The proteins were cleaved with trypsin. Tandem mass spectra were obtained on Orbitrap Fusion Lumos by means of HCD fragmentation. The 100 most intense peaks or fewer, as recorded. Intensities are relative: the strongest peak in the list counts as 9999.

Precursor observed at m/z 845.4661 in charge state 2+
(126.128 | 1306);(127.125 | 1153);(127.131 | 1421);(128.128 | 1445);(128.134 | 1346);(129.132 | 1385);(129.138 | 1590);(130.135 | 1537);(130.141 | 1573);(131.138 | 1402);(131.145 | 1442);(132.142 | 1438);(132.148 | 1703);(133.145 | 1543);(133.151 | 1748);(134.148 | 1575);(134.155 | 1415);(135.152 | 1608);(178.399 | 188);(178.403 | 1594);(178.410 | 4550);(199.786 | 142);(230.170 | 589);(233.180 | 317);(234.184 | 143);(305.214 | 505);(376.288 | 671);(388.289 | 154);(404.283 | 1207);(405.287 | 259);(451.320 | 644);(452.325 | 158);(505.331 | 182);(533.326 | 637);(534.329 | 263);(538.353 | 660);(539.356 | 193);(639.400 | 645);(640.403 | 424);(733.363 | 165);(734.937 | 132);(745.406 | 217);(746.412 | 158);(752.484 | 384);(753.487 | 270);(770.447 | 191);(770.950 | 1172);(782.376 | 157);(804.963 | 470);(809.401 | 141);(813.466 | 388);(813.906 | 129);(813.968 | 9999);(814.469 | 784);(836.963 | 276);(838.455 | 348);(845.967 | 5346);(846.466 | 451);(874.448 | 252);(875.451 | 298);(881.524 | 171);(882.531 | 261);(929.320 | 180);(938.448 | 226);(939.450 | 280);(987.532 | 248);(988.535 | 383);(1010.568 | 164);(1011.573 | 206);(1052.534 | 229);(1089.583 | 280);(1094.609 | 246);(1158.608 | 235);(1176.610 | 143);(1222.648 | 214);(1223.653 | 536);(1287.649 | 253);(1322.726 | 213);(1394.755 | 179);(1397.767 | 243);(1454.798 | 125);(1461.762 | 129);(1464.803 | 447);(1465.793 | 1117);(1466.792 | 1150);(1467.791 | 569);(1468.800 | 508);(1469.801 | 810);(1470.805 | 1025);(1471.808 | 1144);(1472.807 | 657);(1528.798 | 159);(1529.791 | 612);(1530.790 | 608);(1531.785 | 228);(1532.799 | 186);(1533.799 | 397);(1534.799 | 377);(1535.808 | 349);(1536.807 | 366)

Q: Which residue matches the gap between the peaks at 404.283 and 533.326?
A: The peaks are 129.043 apart, matching glutamate (E) with residue mass 129.043.

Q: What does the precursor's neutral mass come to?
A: 1688.918 Da, calculated as (m/z − 1.00728) × 2.

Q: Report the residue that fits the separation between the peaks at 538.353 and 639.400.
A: The residue mass of threonine (T) is 101.048, which matches the gap of 101.047.

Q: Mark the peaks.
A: 451.320 y(1) +K[+304.2071], 538.353 y(2) +S, 639.400 y(3) +T, 752.484 y(4) +L, 881.524 y(5) +E, 1010.568 y(6) +E, 404.283 b(1) +[+304.2071]-V, 533.326 b(2) +E, 809.401 b(4) +M[+15.9949]E, 938.448 b(5) +E, 1222.648 y(8)-CH4SO, 745.406 b(4)-CH4SO, 874.448 b(5)-CH4SO, 987.532 b(6)-CH4SO, 376.288 a(1), 505.331 a(2), 813.466 parent-CH4SO++, 305.214 tag ion, 126.128 tag reporter, 127.125 tag reporter, 127.131 tag reporter, 128.128 tag reporter, 128.134 tag reporter, 129.132 tag reporter, 129.138 tag reporter, 130.135 tag reporter, 130.141 tag reporter, 131.138 tag reporter, 131.145 tag reporter, 132.142 tag reporter, 132.148 tag reporter, 133.145 tag reporter, 133.151 tag reporter, 134.148 tag reporter, 134.155 tag reporter, 135.152 tag reporter, 405.287 b(1) isotope, 452.325 y(1) isotope, 534.329 b(2) isotope, 539.356 y(2) isotope, 640.403 y(3) isotope, 746.412 b(4)-CH4SO isotope, 753.487 y(4) isotope, 1011.573 y(6) isotope

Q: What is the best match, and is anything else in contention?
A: [+304.2071]-VEM[+15.9949]EELTSK[+304.2071]
Probability correct: 99%
Close rivals: nothing close

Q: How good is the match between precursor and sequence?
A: Error in ppm: +1.5 (calculated m/z 845.4649).

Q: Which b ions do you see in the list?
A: b1, b2, b4 and b5.

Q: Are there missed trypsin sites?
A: Missed sites: 0.